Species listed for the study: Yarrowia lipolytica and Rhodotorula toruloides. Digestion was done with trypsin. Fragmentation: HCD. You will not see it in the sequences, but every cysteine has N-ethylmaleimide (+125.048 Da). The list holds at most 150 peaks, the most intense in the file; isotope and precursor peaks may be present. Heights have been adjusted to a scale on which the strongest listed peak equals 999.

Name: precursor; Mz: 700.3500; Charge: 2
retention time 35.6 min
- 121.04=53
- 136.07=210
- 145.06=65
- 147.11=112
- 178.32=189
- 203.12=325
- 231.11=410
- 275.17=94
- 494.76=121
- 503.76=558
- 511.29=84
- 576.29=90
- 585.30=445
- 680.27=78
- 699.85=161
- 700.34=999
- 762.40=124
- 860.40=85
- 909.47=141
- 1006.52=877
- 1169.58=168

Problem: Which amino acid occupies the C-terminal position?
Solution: It is lysine (K).

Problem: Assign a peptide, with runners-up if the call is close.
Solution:
* MVYPFGGHHVQK 99%

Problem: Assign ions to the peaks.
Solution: y9 1006.52, y9++ 503.76, y10++ 585.30, b2 231.11, a2 203.12, Y immonium 136.07, y10 1169.58, y8 909.47, y7 762.40, y1 147.11, y2 275.17, y4 511.29

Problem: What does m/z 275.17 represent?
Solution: It is y2 at m/z 275.17: the last 2 residues (QK), charge 1+.

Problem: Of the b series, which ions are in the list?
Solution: b2.